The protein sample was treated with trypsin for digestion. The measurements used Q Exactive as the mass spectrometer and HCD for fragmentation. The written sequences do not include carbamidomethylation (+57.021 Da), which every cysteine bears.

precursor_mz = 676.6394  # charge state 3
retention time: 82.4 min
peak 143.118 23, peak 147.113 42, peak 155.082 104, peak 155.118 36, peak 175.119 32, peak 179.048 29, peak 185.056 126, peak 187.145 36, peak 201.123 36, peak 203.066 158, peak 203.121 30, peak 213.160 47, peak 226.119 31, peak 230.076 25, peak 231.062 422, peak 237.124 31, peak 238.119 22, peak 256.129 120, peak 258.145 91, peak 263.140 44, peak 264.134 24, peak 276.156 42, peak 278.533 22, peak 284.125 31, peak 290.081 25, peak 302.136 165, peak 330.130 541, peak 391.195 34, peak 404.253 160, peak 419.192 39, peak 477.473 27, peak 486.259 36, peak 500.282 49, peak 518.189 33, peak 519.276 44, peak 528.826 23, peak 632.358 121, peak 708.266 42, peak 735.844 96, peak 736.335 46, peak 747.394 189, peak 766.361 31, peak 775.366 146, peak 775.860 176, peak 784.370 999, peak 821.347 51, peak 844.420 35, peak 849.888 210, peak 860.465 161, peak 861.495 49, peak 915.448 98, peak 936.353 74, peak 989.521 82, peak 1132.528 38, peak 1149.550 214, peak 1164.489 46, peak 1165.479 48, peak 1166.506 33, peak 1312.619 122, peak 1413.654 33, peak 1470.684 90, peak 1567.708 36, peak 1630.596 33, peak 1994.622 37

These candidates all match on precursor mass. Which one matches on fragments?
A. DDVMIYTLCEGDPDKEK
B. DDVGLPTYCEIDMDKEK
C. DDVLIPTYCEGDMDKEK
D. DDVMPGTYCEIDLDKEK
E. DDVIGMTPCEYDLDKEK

D (DDVMPGTYCEIDLDKEK). Matched b and y ion counts: 9 for A, 7 for B, 7 for C, 18 for D and 9 for E.

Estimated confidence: 0.99
Fragment ions: y1 147.113, y2 276.156, y3 404.253, y4 519.276, y5 632.358, y6 747.394, y7 860.465, y8 989.521, y9 1149.550, y10 1312.619, y11 1413.654, y12 1470.684, y12^2 735.844, y13 1567.708, y13^2 784.370, y14^2 849.888, b2 231.062, b3 330.130, y2-18 258.145, y8-18^2 486.259, y9-17 1132.528, y13-18^2 775.366, y13-17^2 775.860, a2 203.066, a3 302.136, internal PG 155.082, internal PGT-18 238.119, internal PGT 256.129, internal CE 290.081, internal PGTY 419.192, internal CEID 518.189, internal PGTYCE 708.266